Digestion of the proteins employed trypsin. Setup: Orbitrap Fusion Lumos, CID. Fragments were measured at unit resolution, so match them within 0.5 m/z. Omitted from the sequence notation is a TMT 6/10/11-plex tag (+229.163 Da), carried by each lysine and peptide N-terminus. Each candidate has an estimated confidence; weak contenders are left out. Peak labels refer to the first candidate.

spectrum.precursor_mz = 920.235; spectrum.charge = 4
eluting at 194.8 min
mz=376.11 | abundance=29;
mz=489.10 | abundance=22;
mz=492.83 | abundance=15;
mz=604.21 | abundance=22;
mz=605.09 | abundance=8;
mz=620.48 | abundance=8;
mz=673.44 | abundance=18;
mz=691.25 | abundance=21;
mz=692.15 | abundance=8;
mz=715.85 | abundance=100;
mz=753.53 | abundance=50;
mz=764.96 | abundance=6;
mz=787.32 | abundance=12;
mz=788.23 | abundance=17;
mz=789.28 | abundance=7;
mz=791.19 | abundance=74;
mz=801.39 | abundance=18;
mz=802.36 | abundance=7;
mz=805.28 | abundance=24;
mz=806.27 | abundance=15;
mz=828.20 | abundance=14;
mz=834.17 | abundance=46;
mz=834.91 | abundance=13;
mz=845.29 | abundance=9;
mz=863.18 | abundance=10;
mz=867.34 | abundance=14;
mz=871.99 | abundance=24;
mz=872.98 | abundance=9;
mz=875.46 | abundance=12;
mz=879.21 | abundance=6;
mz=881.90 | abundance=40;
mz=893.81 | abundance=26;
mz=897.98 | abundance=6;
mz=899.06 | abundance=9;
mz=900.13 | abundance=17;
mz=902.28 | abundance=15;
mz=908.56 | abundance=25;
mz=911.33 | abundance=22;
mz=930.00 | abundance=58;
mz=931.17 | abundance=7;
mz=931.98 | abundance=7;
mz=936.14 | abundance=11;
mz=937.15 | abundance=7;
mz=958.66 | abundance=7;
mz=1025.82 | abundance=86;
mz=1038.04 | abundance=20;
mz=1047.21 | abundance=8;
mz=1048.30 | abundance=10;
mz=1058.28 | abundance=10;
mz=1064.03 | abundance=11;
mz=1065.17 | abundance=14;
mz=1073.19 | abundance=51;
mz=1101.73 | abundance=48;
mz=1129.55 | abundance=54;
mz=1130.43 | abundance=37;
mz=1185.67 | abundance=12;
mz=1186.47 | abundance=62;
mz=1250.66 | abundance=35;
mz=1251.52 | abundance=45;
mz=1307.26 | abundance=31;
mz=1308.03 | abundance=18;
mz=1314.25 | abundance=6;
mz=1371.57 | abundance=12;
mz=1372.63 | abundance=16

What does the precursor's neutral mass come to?
3676.911 Da, calculated as (m/z − 1.00728) × 4.

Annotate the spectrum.
376.11: y1 +K
489.10: y2 +L
604.21: y3 +D
691.25: y4 +S
805.28: y5 +N
867.34: y13^2
492.83: b5^2
801.39: b10^2
845.29: b11^2 +S
930.00: b13^2 +GI
1073.19: b16^2 +SQA
1129.55: b17^2 +L
1186.47: b18^2 +L
1250.66: b19^2 +E
1307.26: b20^2 +L
1371.57: b21^2 +E
787.32: y5-H2O
1064.03: b16-H2O^2
605.09: y3 M+1
692.15: y4 M+1
806.27: y5 M+1

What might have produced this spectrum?
PNGEKPDEFESGISQALLELEMNSDLK
Confidence: confident

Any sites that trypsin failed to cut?
No missed cleavages.